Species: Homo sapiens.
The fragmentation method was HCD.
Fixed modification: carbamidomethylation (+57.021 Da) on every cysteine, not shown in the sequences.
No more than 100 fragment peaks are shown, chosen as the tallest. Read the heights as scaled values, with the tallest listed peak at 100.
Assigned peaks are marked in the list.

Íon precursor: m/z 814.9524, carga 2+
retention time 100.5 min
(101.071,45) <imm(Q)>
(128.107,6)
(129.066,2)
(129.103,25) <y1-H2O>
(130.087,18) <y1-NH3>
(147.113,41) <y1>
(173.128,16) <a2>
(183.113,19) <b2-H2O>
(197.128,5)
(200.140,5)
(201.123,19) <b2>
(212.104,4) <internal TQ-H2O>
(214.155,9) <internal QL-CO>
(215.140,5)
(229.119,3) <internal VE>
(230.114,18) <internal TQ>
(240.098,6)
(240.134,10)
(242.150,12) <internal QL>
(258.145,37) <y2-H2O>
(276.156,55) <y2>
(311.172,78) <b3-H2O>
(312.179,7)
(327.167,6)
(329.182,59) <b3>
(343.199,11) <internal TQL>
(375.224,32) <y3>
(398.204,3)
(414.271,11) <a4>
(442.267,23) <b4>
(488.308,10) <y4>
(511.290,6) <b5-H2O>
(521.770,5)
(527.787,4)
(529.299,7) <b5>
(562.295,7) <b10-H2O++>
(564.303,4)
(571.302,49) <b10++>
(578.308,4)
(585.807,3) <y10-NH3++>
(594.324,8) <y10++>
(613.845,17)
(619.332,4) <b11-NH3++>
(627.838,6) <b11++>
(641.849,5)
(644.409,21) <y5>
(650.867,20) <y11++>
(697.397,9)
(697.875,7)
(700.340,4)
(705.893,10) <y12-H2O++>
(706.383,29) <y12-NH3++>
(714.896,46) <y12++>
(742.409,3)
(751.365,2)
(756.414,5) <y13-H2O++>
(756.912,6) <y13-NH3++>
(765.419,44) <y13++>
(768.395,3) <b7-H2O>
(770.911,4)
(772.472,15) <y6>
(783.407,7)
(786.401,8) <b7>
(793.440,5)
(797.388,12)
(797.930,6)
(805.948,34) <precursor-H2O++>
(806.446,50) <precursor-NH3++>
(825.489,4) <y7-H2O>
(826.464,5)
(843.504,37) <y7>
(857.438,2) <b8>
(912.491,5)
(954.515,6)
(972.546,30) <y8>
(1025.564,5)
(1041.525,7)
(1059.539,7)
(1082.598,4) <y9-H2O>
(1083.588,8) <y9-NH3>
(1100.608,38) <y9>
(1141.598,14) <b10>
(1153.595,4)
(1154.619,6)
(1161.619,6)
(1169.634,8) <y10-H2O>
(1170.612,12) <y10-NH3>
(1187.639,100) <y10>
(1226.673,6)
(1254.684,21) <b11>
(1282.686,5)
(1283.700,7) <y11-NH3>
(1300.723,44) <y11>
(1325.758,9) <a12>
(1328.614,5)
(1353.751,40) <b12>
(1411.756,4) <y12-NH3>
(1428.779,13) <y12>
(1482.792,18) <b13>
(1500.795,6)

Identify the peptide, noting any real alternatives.
#1 VTQLSQEAQRIVEK (secure, 99%)